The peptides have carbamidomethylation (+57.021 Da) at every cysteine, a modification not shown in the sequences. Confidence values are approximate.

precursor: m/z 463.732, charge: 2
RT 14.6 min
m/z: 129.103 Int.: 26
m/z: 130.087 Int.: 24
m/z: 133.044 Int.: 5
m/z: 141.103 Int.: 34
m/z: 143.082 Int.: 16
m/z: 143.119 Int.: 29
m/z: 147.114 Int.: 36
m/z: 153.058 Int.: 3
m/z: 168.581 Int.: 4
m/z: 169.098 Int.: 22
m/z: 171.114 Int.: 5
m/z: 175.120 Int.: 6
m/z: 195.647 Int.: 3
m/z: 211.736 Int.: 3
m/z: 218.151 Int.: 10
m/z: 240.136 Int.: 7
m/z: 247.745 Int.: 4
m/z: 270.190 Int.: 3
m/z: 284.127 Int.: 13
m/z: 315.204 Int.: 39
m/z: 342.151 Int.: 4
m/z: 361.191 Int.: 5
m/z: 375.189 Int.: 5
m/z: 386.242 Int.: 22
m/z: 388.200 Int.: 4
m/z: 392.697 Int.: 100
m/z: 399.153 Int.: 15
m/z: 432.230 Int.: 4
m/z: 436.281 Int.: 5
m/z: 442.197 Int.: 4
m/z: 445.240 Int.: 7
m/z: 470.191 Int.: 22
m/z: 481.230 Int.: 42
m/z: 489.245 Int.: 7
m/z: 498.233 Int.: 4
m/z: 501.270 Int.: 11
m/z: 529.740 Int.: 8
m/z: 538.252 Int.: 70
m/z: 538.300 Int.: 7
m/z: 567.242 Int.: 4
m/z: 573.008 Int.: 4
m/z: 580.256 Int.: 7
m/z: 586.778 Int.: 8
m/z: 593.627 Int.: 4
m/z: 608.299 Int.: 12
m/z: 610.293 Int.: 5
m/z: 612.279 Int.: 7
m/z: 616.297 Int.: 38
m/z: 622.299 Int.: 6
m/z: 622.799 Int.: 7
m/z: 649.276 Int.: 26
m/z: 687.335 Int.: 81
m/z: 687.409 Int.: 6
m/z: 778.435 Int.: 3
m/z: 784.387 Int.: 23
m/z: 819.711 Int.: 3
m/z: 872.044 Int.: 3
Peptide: AAPADDAPAK (almost certain)
Calculated monoisotopic mass: 925.4505 Da
Share of listed intensity explained: 61%
Bonds covered: 8 of 9
Protein: Large ribosomal subunit protein uL22 (LOC113503318, A0A7E5WJV7)
Position in protein: 160-169
Observed mass: 925.449 Da
Order not shown by the fragments: none
Fragment matches: 129.103 is y(1)-H2O; 130.087 is y(1)-NH3; 141.103 is int. AP-CO; 143.082 is b(2); 147.114 is y(1); 169.098 is int. AP; 218.151 is y(2); 240.136 is b(3); 284.127 is int. PAD; 315.204 is y(3); 386.242 is y(4); 392.697 is y(8)(2+); 399.153 is int. PADD; 470.191 is int. PADDA; 501.270 is y(5); 567.242 is int. PADDAP; 616.297 is y(6); 687.335 is y(7); 784.387 is y(8)

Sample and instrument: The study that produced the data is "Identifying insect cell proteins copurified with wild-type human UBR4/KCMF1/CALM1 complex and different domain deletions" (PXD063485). Organism(s): Trichoplusia ni. Conditions of this sample: strain: High Five cells; material: purified recombinant human UBR4/KCMF1/CALM1 complex with copurified insect proteins; extract: HisTrap affinity and size-exclusion purification. Proteolysis: trypsin. The peptide ions were fragmented by HCD; the mass spectrometer was Orbitrap Exploris 480.